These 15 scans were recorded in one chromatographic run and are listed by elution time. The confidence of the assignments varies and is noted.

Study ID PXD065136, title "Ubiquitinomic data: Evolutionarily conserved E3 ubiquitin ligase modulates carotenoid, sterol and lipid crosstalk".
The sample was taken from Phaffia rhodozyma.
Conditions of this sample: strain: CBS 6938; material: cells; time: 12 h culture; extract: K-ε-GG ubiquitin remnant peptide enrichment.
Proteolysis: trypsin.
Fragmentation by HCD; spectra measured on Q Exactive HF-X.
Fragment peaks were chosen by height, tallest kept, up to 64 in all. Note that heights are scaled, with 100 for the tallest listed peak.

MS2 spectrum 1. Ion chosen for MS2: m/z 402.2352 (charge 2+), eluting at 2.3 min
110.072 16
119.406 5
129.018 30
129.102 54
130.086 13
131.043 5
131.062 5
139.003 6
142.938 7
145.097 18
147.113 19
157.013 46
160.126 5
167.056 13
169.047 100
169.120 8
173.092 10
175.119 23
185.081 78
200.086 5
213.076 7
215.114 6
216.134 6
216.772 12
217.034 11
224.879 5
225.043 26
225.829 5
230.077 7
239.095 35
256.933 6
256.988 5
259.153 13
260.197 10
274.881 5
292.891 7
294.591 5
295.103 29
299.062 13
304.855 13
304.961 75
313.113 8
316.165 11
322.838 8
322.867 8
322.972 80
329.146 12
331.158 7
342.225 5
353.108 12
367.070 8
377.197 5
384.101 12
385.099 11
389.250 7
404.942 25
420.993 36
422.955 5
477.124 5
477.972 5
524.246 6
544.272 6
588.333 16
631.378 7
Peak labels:
147.113: y1
260.197: y2
588.333: y5
216.134: b2
331.158: b3
544.272: b5
129.102: y1-H2O
130.086: y1-NH3
Best candidate: SKDNVIK (prob. 80%)
Neutral mass: 802.456 Da

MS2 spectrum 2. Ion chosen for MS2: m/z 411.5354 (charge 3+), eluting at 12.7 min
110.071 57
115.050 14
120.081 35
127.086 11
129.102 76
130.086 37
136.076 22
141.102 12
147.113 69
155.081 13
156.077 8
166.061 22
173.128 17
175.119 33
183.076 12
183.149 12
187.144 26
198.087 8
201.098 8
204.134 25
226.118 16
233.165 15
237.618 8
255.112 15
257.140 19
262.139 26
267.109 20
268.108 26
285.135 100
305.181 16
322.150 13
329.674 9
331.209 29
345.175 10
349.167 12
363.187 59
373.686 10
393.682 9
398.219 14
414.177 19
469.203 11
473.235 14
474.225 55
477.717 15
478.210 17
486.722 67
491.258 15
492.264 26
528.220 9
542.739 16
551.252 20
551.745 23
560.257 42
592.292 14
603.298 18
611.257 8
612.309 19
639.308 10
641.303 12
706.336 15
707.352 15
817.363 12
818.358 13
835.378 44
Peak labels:
147.113: y1
262.139: y2
363.187: y3
592.292: y5
706.336: y6
835.378: y7
486.722: y8²⁺
560.257: y9²⁺
398.219: b3
641.303: b5
129.102: y1-H2O
130.086: y1-NH3
345.175: y3-H2O
473.235: y4-H2O
817.363: y7-H2O
818.358: y7-NH3
478.210: y8-NH3²⁺
551.252: y9-H2O²⁺
551.745: y9-NH3²⁺
477.717: b8-NH3²⁺
233.165: a2
257.140: int(FH-CO)
267.109: int(HE)
285.135: int(FH)
414.177: int(FHE)
528.220: int(FHEN)
110.071: imm(H)
120.081: imm(F)
Best candidate: IFHENTQTDK (prob. 99%)
Elemental formula: C53H81N15O19
Theoretical neutral mass: 1231.5833 Da
Neutral mass: 1231.584 Da

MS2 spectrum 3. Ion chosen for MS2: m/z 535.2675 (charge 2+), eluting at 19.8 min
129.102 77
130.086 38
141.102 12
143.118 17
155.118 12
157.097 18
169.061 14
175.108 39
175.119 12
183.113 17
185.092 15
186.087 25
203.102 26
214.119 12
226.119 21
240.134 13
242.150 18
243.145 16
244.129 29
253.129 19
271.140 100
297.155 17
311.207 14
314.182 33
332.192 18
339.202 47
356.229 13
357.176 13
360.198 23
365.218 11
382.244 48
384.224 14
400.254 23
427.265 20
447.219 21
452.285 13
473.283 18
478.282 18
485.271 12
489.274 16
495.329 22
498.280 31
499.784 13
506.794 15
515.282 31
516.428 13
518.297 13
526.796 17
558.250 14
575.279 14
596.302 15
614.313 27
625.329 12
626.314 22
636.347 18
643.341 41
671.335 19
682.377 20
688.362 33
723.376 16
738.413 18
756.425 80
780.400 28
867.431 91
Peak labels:
175.119: y1
360.198: y3
473.283: y4
636.347: y5
723.376: y6
780.400: y7
867.431: y8
203.102: b2
185.092: b2-H2O
175.108: a2
Best candidate: TTSGSYIANR (prob. 99%)
Elemental formula: C44H72N14O17
Theoretical neutral mass: 1068.5200 Da
Neutral mass: 1068.520 Da

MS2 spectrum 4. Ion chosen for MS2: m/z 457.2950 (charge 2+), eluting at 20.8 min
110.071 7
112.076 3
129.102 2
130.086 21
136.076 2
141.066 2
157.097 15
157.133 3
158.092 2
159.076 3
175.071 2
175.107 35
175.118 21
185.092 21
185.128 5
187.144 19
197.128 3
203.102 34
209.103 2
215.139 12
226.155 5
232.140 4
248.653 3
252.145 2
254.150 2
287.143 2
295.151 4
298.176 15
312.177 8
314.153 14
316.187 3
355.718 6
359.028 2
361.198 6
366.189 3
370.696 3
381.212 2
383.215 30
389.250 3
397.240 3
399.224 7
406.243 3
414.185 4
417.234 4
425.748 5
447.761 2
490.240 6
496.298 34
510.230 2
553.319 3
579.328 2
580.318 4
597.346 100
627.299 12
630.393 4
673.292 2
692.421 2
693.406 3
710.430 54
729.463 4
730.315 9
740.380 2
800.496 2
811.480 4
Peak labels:
389.250: y2
630.393: y4
729.463: y5
800.496: y6
185.128: b2
129.102: y1-H2O
130.086: y1-NH3
157.133: a2
Best candidate: LAVLQK(gg)K (prob. 90%)
Elemental formula: C41H76N12O11
Theoretical neutral mass: 912.5757 Da
Neutral mass: 912.575 Da
Likely interfering peptide: TTITIAHR (2+, m/z 456.77): y1 175.118, b2 203.102, y2 312.177, b3 316.187, y3 383.215, b4 417.234, y4 496.298, y5 597.346, y6 710.430, y7 811.480

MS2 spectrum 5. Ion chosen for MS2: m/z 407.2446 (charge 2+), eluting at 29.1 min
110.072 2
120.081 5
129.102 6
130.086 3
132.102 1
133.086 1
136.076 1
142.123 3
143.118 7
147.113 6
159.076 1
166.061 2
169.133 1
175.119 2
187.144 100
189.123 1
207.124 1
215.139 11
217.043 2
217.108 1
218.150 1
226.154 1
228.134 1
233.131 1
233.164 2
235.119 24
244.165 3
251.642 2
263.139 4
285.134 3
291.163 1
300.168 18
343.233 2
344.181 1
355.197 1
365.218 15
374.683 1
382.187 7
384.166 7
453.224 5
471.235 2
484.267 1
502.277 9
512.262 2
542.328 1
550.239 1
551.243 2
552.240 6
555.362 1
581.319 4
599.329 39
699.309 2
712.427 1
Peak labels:
147.113: y1
244.165: y2
542.328: y5
159.076: b2
129.102: y1-H2O
130.086: y1-NH3
226.154: y2-H2O
Best candidate: SALNAIPK (prob. 90%)
Elemental formula: C36H64N10O11
Theoretical neutral mass: 812.4756 Da
Neutral mass: 812.475 Da

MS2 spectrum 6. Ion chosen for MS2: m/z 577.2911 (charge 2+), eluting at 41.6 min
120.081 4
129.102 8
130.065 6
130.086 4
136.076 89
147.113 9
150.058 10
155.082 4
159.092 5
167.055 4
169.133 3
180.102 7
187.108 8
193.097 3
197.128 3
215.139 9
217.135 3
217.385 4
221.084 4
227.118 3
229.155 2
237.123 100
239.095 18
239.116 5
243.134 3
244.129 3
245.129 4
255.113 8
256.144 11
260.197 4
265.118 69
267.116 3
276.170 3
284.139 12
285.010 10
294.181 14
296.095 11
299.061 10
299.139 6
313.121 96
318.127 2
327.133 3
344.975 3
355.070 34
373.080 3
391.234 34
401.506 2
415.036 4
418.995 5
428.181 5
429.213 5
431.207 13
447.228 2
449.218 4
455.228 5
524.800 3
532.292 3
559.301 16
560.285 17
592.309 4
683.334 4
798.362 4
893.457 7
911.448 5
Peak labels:
147.113: y1
683.334: y6
798.362: y7
911.448: y8
243.134: b2
129.102: y1-H2O
130.086: y1-NH3
215.139: a2
136.076: imm(Y)
Best candidate: EILDTSYGQK (prob. 90%)
Elemental formula: C50H80N12O19
Theoretical neutral mass: 1152.5663 Da
Neutral mass: 1152.568 Da

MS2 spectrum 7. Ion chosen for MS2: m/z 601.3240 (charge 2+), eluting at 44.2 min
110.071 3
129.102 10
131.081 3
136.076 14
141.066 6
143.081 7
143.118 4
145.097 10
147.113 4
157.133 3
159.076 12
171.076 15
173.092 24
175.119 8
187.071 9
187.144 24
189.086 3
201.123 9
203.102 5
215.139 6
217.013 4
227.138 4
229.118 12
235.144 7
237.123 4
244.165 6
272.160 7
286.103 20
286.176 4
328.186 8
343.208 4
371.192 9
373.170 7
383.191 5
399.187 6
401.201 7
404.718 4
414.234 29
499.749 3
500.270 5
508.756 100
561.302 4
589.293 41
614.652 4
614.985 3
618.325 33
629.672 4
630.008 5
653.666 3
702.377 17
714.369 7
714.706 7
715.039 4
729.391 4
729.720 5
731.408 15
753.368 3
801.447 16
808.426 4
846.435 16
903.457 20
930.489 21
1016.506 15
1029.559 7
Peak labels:
175.119: y1
589.293: y5
702.377: y6
801.447: y7
930.489: y8
1029.559: y9
173.092: b2
272.160: b3
401.201: b4
500.270: b5
383.191: b4-H2O
145.097: a2
244.165: a3
328.186: int(VEV)
Best candidate: TAVEVIPETSR (prob. 99%)
Elemental formula: C51H88N14O19
Theoretical neutral mass: 1200.6350 Da
Neutral mass: 1200.633 Da

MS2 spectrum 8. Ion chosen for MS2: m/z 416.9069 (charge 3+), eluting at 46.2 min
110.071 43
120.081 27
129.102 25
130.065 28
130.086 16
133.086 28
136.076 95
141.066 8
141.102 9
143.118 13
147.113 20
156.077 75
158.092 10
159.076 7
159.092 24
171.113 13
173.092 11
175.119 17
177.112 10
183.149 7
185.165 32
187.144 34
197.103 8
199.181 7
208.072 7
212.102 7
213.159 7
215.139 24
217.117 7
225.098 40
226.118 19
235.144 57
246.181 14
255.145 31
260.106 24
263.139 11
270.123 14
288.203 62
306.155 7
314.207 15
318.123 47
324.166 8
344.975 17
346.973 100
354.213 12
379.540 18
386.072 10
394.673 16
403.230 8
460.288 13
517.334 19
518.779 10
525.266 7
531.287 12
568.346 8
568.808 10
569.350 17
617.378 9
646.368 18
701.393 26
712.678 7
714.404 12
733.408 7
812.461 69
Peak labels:
175.119: y1
288.203: y2
403.230: y3
812.461: y7
518.779: y9²⁺
213.159: b2
158.092: y1-NH3
185.165: a2
110.071: imm(H)
Best candidate: LVSHPNVVDLR (prob. 98%)
Elemental formula: C55H93N17O16
Theoretical neutral mass: 1247.6986 Da
Neutral mass: 1247.699 Da

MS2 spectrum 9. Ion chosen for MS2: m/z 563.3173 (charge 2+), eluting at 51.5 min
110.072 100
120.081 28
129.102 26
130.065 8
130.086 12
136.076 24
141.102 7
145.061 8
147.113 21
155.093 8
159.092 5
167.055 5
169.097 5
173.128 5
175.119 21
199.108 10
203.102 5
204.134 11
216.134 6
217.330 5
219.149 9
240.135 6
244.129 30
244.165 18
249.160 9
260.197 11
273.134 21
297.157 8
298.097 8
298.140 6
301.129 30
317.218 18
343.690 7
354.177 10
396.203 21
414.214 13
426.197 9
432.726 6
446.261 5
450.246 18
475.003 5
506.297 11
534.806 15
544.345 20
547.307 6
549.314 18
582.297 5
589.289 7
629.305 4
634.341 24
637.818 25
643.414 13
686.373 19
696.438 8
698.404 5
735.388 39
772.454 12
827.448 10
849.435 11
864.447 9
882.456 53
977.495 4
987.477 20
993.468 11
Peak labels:
147.113: y1
260.197: y2
244.165: y4²⁺
544.345: y5
643.414: y6
772.454: y7
354.177: b2
129.102: y1-H2O
130.086: y1-NH3
Best candidate: (pyro)-QK(gg)EVGNILK (prob. 90%)
Elemental formula: C49H84N14O16
Theoretical neutral mass: 1124.6190 Da
Neutral mass: 1124.620 Da
Likely interfering peptide: SGVFTSTELGK (2+, m/z 563.29): b2 145.061, y2 204.134, b3 244.129, y3 317.218, y4 446.261, y5 547.307, y6 634.341, y7 735.388, y8 882.456

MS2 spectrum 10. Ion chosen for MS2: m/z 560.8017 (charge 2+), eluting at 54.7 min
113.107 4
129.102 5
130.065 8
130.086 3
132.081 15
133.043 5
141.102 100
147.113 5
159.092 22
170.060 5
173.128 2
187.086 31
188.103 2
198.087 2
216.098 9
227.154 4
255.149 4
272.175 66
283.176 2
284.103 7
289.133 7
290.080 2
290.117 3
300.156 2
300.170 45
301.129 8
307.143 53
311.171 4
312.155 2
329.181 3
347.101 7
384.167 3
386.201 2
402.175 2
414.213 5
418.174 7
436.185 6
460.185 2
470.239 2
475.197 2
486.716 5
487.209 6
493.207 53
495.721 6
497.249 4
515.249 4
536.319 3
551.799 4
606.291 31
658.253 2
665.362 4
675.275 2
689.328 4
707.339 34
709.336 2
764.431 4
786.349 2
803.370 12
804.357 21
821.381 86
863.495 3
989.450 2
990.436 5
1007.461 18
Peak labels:
536.319: y4
665.362: y5
764.431: y6
863.495: y7
329.181: a3
551.799: p-H2O²⁺
Best candidate: QEVVEYVVR (prob. 90%)
Elemental formula: C50H81N13O16
Theoretical neutral mass: 1119.5924 Da
Neutral mass: 1119.589 Da
Likely interfering peptide: LWNTLGEC(cam)K (2+, m/z 560.78): y1 147.113, b2 300.170, y2 307.143, b3 414.213, y3 436.185, y4 493.207, y5 606.291, y6 707.339, y7 821.381, y8 1007.461

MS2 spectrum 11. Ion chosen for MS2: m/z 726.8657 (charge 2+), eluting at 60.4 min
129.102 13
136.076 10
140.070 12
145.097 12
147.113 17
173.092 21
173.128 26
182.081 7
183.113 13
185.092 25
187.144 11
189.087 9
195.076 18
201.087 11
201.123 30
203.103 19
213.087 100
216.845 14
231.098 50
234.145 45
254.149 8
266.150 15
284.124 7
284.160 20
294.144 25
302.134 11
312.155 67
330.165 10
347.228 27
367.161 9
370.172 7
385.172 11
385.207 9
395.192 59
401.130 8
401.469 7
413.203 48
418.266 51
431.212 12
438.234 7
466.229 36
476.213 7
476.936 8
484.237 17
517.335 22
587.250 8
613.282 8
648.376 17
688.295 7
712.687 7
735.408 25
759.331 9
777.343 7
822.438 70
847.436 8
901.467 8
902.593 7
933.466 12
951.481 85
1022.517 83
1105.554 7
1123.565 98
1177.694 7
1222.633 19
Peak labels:
147.113: y1
234.145: y2
347.228: y3
418.266: y4
517.335: y5
648.376: y6
735.408: y7
822.438: y8
951.481: y9
1022.517: y10
1123.565: y11
1222.633: y12
231.098: b2
330.165: b3
431.212: b4
129.102: y1-H2O
933.466: y9-H2O
1105.554: y11-H2O
213.087: b2-H2O
312.155: b3-H2O
413.203: b4-H2O
484.237: b5-H2O
613.282: b6-H2O
203.103: a2
145.097: int(TA-CO)
173.092: int(TA)
173.128: int(TV-CO)
183.113: int(TV-H2O)
201.087: int(AE)
201.123: int(TV)
284.124: int(TAE-H2O)
302.134: int(TAE)
Best candidate: ETVTAESSMVALSK (prob. 99%)
Elemental formula: C60H105N15O24S
Theoretical neutral mass: 1451.7178 Da
Neutral mass: 1451.717 Da

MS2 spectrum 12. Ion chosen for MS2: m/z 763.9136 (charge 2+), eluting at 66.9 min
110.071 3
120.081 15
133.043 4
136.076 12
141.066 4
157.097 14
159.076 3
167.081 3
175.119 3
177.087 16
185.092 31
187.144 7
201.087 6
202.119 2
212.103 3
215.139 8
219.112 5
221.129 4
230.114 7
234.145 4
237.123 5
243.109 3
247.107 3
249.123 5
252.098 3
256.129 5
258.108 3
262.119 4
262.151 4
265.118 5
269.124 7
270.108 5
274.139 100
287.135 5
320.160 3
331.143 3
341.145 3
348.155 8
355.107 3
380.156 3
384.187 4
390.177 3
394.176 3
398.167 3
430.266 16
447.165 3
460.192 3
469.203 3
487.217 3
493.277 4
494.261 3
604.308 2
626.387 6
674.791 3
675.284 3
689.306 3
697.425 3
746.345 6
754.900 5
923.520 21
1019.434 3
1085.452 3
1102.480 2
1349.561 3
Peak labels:
234.145: y2
430.266: y4
626.387: y6
697.425: y7
923.520: y9
215.139: b2
604.308: b5
187.144: a2
120.081: imm(F)
Best candidate: TLFNQPEAPVPVSK (prob. 90%)
Elemental formula: C70H111N17O21
Theoretical neutral mass: 1525.8140 Da
Neutral mass: 1525.813 Da

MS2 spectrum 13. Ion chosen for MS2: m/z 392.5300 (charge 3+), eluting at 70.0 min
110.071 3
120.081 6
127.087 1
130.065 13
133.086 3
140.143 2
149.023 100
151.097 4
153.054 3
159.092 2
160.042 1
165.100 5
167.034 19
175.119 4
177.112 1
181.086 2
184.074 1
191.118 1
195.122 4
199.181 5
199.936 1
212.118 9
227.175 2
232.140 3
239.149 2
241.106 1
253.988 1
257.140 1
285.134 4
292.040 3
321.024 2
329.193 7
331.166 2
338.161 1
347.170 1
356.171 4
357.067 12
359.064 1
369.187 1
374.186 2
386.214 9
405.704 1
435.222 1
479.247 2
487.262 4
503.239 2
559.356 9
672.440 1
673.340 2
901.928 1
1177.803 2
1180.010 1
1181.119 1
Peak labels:
175.119: y1
232.140: y2
329.193: y3
165.100: y3²⁺
386.214: y4
487.262: y5
673.340: y6
356.171: b3
503.239: b4
369.187: y4-NH3
338.161: b3-H2O
191.118: a2
110.071: imm(H)
120.081: imm(F)
159.092: imm(W)
Best candidate: AFHFWTGPGR (prob. 99%)
Elemental formula: C57H74N16O12
Theoretical neutral mass: 1174.5672 Da
Neutral mass: 1174.568 Da

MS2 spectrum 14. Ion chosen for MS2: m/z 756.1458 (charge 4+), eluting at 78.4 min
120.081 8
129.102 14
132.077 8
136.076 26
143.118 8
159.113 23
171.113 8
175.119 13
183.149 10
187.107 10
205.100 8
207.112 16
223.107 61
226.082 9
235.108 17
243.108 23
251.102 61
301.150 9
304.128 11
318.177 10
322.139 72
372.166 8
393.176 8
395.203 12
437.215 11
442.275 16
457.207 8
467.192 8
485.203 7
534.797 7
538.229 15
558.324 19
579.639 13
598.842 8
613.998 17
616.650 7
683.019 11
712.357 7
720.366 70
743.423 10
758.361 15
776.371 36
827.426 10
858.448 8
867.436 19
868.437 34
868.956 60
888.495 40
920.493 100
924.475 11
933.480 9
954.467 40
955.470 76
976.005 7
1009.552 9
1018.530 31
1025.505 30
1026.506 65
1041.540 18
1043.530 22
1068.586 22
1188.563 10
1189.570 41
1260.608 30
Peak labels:
558.324: y5
868.956: y15²⁺
579.639: y15³⁺
933.480: y16²⁺
1018.530: y18²⁺
235.108: b2
372.166: b3
776.371: b7
437.215: b8²⁺
1043.530: b10
129.102: y1-H2O
924.475: y16-H2O²⁺
758.361: b7-H2O
207.112: a2
120.081: imm(F)
136.076: imm(Y)
Best candidate: YAHVGTFPIGIEPNQFHEGLQKPSVQK (prob. 90%)
Elemental formula: C139H209N37O39
Theoretical neutral mass: 3020.5508 Da
Neutral mass: 3020.554 Da
Likely interfering peptide: SYAYASFPVEGYR (2+, m/z 755.35): y1 175.119, b2 251.102, b3 322.139, y3 395.203, b4 485.203, y6 720.366, y7 867.436, y8 954.467, y9 1025.505, y10 1188.563

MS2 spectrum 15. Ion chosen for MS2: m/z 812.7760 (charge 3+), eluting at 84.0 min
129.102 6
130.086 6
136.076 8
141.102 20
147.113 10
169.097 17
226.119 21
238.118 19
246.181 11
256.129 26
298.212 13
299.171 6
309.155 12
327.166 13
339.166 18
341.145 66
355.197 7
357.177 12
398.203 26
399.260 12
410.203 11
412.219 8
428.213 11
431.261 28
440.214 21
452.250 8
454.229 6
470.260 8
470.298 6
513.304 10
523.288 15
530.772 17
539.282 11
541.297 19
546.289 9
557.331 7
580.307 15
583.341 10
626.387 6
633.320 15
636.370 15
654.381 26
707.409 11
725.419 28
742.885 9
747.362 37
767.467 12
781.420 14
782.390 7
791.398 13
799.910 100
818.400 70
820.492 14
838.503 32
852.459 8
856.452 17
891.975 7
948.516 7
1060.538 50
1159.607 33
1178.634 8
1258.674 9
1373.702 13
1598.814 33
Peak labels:
147.113: y1
246.181: y2
431.261: y4
546.289: y5
633.320: y6
747.362: y7
818.400: y8
1060.538: y9
530.772: y9²⁺
1159.607: y10
580.307: y10²⁺
1258.674: y11
1373.702: y12
1598.814: y14
799.910: y14²⁺
856.452: y15²⁺
891.975: y16²⁺
948.516: y17²⁺
169.097: b2
256.129: b3
327.166: b4
428.213: b5
541.297: b6
654.381: b7
725.419: b8
838.503: b9
1178.634: b12
129.102: y1-H2O
130.086: y1-NH3
791.398: y14-NH3²⁺
238.118: b3-H2O
309.155: b4-H2O
410.203: b5-H2O
523.288: b6-H2O
636.370: b7-H2O
707.409: b8-H2O
820.492: b9-H2O
141.102: a2
299.171: a4
513.304: a6
626.387: a7
226.119: int(PQ)
298.212: int(LLA)
341.145: int(PQD)
357.177: int(PSAT)
399.260: int(ATLL)
440.214: int(PQDV)
454.229: int(LPQD)
470.260: int(PSATL)
539.282: int(PQDVV)
583.341: int(PSATLL)
781.420: int(PQDVVK(gg))
Best candidate: APSATLLALPQDVVK(gg)ANSDGQVK (prob. 99%)
Elemental formula: C105H178N30O36
Theoretical neutral mass: 2435.3020 Da
Neutral mass: 2435.306 Da